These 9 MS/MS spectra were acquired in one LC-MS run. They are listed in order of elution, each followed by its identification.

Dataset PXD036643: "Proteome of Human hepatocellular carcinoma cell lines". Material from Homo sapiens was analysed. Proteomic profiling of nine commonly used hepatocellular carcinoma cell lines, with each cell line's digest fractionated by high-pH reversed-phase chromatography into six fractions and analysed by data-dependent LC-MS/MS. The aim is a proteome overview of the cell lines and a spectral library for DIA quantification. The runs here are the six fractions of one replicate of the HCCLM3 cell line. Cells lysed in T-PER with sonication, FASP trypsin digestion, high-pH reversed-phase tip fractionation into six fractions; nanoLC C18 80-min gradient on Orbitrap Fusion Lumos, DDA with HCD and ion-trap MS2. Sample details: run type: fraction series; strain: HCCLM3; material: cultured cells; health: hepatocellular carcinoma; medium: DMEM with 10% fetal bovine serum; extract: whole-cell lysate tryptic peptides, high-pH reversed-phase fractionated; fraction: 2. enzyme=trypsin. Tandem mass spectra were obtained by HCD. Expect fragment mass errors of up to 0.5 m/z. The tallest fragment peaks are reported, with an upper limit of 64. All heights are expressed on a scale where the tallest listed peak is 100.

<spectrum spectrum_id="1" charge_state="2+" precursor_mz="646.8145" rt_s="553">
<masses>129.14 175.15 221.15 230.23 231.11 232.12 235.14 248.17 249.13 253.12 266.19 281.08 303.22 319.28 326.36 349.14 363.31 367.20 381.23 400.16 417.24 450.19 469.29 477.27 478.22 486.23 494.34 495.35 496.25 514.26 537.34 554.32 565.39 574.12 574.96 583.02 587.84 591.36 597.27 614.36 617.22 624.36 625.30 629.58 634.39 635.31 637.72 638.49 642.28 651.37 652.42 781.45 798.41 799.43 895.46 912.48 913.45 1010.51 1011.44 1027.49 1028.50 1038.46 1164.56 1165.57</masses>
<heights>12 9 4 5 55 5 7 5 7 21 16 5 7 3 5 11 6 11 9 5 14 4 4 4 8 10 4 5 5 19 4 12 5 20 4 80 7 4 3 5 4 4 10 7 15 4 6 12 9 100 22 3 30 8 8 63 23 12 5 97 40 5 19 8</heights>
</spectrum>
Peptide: KHDNFPHNQR (99%)
Precursor mass error: -2.0 ppm
Intensity explained: 74%
Annotation: 175.15 -> y(1), 248.17 -> b(2)-H2O, 249.13 -> b(2)-NH3, 266.19 -> b(2), 303.22 -> y(2), 326.36 -> y(5) 2+, 363.31 -> b(3)-H2O, 381.23 -> b(3), 417.24 -> y(3), 477.27 -> b(4)-H2O, 478.22 -> b(4)-NH3, 495.35 -> b(4), 514.26 -> y(8) 2+, 537.34 -> y(4)-NH3, 554.32 -> y(4), 583.02 -> y(9) 2+, 614.36 -> a(5), 624.36 -> b(5)-H2O, 625.30 -> b(5)-NH3, 634.39 -> y(5)-NH3, 635.31 -> y(5)-NH3 isotope, 642.28 -> b(5), 651.37 -> y(5), 652.42 -> y(5) isotope, 781.45 -> y(6)-NH3, 798.41 -> y(6), 799.43 -> y(6) isotope, 895.46 -> y(7)-NH3, 912.48 -> y(7), 913.45 -> y(7) isotope, 1010.51 -> y(8)-NH3, 1011.44 -> y(8)-NH3 isotope, 1027.49 -> y(8), 1028.50 -> y(8) isotope, 1164.56 -> y(9), 1165.57 -> y(9) isotope

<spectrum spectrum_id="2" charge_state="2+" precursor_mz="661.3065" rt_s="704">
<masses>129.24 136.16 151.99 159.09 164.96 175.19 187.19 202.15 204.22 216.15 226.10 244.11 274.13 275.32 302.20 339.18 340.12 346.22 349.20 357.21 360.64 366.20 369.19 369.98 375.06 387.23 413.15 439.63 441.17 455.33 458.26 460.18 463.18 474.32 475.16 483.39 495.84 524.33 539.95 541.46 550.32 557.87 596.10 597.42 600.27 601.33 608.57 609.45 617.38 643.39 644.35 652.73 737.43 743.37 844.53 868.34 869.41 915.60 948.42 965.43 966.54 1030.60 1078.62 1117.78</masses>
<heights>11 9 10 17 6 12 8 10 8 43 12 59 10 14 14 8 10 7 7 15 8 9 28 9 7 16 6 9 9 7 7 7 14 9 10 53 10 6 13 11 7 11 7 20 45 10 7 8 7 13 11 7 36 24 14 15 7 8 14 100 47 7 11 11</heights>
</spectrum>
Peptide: NELPMHHNSSR (99%)
Precursor mass error: -0.7 ppm
Intensity explained: 57%
Annotation: 175.19 -> y(1), 216.15 -> a(2), 226.10 -> b(2)-H2O, 244.11 -> b(2), 339.18 -> b(3)-H2O, 340.12 -> b(3)-NH3, 349.20 -> y(3), 357.21 -> b(3), 369.19 -> y(6) 2+, 463.18 -> y(4), 483.39 -> y(8) 2+, 539.95 -> y(9) 2+, 600.27 -> y(5), 601.33 -> y(5) isotope, 737.43 -> y(6), 868.34 -> y(7), 869.41 -> y(7) isotope, 948.42 -> y(8)-NH3, 965.43 -> y(8), 966.54 -> y(8) isotope, 1078.62 -> y(9)

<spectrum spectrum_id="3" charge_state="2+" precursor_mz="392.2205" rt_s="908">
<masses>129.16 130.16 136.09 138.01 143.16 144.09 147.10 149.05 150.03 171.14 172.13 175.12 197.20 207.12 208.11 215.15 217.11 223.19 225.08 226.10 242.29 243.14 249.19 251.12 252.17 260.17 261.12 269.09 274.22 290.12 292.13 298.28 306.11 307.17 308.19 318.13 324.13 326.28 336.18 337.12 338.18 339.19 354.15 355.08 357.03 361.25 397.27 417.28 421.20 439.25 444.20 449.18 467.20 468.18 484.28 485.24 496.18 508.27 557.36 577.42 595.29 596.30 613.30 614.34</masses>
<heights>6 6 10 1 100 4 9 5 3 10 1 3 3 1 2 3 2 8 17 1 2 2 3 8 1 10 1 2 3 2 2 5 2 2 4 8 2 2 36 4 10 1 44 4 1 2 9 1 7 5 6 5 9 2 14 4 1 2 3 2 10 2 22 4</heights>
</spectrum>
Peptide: GLESHIK (95%)
Precursor mass error: -2.8 ppm
Intensity explained: 46%
Annotation: 129.16 -> y(1)-H2O, 130.16 -> y(1)-NH3, 143.16 -> a(2), 147.10 -> y(1), 171.14 -> b(2), 260.17 -> y(2), 397.27 -> y(3), 467.20 -> y(4)-NH3, 468.18 -> y(4)-NH3 isotope, 484.28 -> y(4), 485.24 -> y(4) isotope, 595.29 -> y(5)-H2O, 613.30 -> y(5), 614.34 -> y(5) isotope

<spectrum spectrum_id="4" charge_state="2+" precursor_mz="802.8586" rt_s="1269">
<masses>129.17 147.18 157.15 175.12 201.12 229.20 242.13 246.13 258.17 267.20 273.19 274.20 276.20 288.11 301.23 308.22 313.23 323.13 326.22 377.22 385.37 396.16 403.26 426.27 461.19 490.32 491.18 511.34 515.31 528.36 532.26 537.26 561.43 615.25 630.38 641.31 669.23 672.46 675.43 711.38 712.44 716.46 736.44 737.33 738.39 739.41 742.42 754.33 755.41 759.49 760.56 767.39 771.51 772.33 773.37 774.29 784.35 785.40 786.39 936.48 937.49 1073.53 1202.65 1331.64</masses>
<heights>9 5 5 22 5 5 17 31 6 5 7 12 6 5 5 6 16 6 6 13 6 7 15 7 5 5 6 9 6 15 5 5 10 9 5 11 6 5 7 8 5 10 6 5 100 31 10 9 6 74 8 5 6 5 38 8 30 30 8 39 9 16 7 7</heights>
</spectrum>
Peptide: C(+57.02)LEEHYGTSPGQAR (99%)
Precursor mass error: -1.4 ppm
Intensity explained: 35%
Annotation: 157.15 -> y(1)-H2O, 175.12 -> y(1), 229.20 -> y(2)-NH3, 246.13 -> y(2) or a(2), 274.20 -> b(2), 403.26 -> b(3), 511.34 -> y(5)-NH3, 528.36 -> y(5), 532.26 -> b(4), 537.26 -> y(10) 2+, 615.25 -> y(6), 641.31 -> a(5), 669.23 -> b(5), 716.46 -> y(7), 773.37 -> y(8), 774.29 -> y(8) isotope, 936.48 -> y(9), 937.49 -> y(9) isotope, 1073.53 -> y(10), 1202.65 -> y(11), 1331.64 -> y(12)

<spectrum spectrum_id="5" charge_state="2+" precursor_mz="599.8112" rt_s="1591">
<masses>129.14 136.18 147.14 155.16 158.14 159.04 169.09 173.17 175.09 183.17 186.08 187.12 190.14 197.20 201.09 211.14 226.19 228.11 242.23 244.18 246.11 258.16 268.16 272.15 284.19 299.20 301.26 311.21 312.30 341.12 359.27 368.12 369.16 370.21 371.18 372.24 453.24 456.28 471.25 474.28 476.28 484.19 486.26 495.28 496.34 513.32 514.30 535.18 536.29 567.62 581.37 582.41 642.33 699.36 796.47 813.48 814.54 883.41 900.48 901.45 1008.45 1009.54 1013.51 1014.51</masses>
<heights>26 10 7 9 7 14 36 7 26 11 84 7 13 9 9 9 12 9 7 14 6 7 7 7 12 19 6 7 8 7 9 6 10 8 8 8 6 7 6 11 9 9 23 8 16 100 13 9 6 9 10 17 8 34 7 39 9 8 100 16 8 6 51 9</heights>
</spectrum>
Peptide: GQLSNGEPGLAR (99%)
Precursor mass error: -2.0 ppm
Intensity explained: 61%
Annotation: 169.09 -> b(2)-NH3, 175.09 -> y(1), 186.08 -> b(2), 228.11 -> y(2)-H2O, 246.11 -> y(2), 299.20 -> b(3), 359.27 -> y(3), 368.12 -> b(4)-H2O, 369.16 -> b(4)-NH3, 495.28 -> y(5)-H2O, 496.34 -> y(5)-NH3, 513.32 -> y(5), 514.30 -> y(5) isotope, 642.33 -> y(6), 699.36 -> y(7), 796.47 -> y(8)-NH3, 813.48 -> y(8), 814.54 -> y(8) isotope, 883.41 -> y(9)-NH3, 900.48 -> y(9), 901.45 -> y(9) isotope, 1013.51 -> y(10), 1014.51 -> y(10) isotope

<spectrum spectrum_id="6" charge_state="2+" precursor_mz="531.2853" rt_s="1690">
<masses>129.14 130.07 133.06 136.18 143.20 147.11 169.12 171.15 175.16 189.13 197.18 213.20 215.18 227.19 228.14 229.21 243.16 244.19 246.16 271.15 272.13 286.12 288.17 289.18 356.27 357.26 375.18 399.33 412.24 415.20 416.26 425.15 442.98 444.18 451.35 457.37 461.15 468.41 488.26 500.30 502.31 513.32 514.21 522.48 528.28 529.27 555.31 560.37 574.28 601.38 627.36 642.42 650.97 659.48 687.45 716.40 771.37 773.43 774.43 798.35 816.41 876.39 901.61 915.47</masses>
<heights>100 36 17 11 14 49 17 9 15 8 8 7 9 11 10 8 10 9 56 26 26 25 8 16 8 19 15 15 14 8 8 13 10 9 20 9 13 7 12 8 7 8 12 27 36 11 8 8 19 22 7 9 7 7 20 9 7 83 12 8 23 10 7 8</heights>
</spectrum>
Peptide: C(+57.02)KGDLLEVK (99%)
Precursor mass error: -2.5 ppm
Intensity explained: 53%
Annotation: 129.14 -> y(1)-H2O, 133.06 -> a(1), 147.11 -> y(1), 246.16 -> y(2), 271.15 -> b(2)-H2O, 289.18 -> b(2), 375.18 -> y(3), 451.35 -> y(8) 2+, 461.15 -> b(4), 488.26 -> y(4), 522.48 -> precursor-H2O 2+, 574.28 -> b(5), 601.38 -> y(5), 687.45 -> b(6), 716.40 -> y(6), 773.43 -> y(7), 774.43 -> y(7) isotope, 798.35 -> b(7)-H2O, 816.41 -> b(7), 901.61 -> y(8), 915.47 -> b(8)

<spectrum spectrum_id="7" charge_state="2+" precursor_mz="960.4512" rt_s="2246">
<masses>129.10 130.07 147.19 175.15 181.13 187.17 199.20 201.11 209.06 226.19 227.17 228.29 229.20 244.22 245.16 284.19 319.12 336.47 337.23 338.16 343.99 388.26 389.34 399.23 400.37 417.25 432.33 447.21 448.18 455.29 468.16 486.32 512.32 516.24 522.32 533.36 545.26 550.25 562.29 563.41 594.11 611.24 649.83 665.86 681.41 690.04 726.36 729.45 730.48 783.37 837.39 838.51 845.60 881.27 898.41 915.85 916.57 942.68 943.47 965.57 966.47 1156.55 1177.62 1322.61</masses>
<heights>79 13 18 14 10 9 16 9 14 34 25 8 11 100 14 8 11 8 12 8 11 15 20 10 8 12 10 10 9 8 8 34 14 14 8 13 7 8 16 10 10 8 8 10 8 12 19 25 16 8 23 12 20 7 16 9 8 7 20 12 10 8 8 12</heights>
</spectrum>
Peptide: EPKPEYGDFQPVSSDPK (90%)
Precursor mass error: -3.7 ppm
Intensity explained: 40%
Annotation: 129.10 -> y(1)-H2O, 147.19 -> y(1), 199.20 -> a(2), 209.06 -> b(2)-H2O, 226.19 -> y(2)-H2O, 244.22 -> y(2), 337.23 -> b(3)-H2O, 516.24 -> y(5)-NH3, 533.36 -> y(5), 726.36 -> b(6)-H2O, 729.45 -> y(7), 783.37 -> b(7)-H2O or y(14) 2+, 898.41 -> b(8)-H2O, 916.57 -> b(8), 1322.61 -> y(12)-NH3

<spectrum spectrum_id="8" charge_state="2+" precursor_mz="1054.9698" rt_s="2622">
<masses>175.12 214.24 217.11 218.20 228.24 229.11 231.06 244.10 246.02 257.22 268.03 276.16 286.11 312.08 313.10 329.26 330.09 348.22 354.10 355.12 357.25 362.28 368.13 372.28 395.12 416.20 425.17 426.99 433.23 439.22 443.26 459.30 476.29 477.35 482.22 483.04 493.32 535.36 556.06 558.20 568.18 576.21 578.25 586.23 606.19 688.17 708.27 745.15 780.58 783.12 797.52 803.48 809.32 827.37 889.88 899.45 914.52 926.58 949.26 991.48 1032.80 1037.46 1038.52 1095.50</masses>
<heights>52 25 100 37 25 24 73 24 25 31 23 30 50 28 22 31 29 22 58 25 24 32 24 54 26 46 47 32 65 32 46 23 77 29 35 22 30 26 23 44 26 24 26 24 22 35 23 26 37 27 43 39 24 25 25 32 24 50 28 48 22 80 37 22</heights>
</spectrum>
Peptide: SELNMESNSDAQDLVNSQK (90%)
Precursor mass error: -3.7 ppm
Intensity explained: 18%
Annotation: 217.11 -> b(2), 257.22 -> y(2)-H2O, 362.28 -> y(3), 416.20 -> a(4), 459.30 -> y(4)-NH3, 476.29 -> y(4), 477.35 -> y(4) isotope, 803.48 -> y(7), 914.52 -> y(8)-NH3

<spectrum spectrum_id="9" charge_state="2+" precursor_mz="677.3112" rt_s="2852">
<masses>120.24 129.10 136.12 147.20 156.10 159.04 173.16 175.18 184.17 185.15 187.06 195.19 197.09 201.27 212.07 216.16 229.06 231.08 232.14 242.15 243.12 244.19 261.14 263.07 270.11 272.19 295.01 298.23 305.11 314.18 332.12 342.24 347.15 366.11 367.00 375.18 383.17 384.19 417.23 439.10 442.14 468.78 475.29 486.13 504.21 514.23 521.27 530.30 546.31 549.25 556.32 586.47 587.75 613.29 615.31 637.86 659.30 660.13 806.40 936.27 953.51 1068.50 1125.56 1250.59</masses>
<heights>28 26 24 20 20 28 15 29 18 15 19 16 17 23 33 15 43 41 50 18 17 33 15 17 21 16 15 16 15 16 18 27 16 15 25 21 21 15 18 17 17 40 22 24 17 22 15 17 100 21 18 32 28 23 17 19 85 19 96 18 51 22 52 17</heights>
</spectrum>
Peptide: NNGDFFIANEGR (99%)
Precursor mass error: -2.3 ppm
Intensity explained: 40%
Annotation: 120.24 -> immonium F, 175.18 -> y(1), 212.07 -> b(2)-NH3, 229.06 -> b(2), 232.14 -> y(2), 383.17 -> b(4)-H2O, 475.29 -> y(4), 530.30 -> b(5)-H2O, 546.31 -> y(5), 659.30 -> y(6), 660.13 -> y(6) isotope, 806.40 -> y(7), 953.51 -> y(8), 1068.50 -> y(9), 1125.56 -> y(10)